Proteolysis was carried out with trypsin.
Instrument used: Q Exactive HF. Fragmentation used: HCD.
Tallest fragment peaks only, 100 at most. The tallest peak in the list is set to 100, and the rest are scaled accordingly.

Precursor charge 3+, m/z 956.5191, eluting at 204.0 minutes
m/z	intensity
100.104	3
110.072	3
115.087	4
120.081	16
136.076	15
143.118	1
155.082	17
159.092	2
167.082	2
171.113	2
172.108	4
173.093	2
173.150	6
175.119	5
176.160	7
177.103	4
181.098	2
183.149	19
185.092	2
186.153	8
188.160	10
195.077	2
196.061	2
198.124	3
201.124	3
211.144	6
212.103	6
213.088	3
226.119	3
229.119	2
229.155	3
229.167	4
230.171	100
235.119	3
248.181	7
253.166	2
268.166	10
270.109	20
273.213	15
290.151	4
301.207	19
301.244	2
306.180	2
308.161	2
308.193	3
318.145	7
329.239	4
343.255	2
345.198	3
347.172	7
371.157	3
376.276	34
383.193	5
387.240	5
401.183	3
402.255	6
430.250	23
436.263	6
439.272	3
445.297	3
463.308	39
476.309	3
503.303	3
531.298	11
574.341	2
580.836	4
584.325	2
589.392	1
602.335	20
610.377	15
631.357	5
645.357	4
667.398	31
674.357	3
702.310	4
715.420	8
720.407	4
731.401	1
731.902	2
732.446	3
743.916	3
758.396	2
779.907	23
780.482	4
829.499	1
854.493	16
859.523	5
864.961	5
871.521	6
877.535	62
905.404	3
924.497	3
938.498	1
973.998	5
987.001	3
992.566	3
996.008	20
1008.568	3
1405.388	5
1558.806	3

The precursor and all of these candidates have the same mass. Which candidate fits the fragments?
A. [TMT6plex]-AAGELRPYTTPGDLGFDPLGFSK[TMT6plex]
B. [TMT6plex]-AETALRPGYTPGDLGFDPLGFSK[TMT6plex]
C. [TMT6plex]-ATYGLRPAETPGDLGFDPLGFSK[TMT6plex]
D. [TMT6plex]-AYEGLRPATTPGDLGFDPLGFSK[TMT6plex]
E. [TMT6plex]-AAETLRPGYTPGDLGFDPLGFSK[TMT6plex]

Chosen: B ([TMT6plex]-AETALRPGYTPGDLGFDPLGFSK[TMT6plex]). Tally of matched b and y ions: 15 for A, 21 for B, 16 for C, 15 for D and 19 for E.

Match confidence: secure, 99%
Explained peaks: {"tag ion": 230.171, "y6": 877.535, "y2": 463.308, "y1": 376.276, "y4": 667.398, "b13++": 779.907, "b2": 430.250, "int(PGD)": 270.109, "b17++": 996.008, "b4": 602.335, "b1": 301.207, "int(PL-CO)": 183.149, "int(PG)": 155.082, "b6-NH3": 854.493, "F immonium": 120.081, "y3": 610.377, "Y immonium": 136.076, "a1": 273.213, "b3": 531.298, "int(PLG)": 268.166, "b5": 715.420, "int(PGY)": 318.145, "int(PL)": 211.144, "b6++": 436.263, "a2": 402.255, "b6": 871.521, "y6-H2O": 859.523, "int(PGDL)": 383.193, "b15++": 864.961, "b10++": 645.357, "y5": 780.482, "y6++": 439.272, "y2-H2O": 445.297, "int(DP)": 213.088, "b8-NH3": 1008.568, "a3": 503.303, "int(DL-CO)": 201.124, "b13": 1558.806, "y7": 992.566, "int(TPGD)": 371.157, "b17-H2O++": 987.001, "int(DP-CO)": 185.092, "int(DL)": 229.119, "int(TA)": 173.093, "a4": 574.341, "b4-H2O": 584.325, "int(LG)": 171.113, "int(LG-CO)": 143.118, "b16++": 938.498}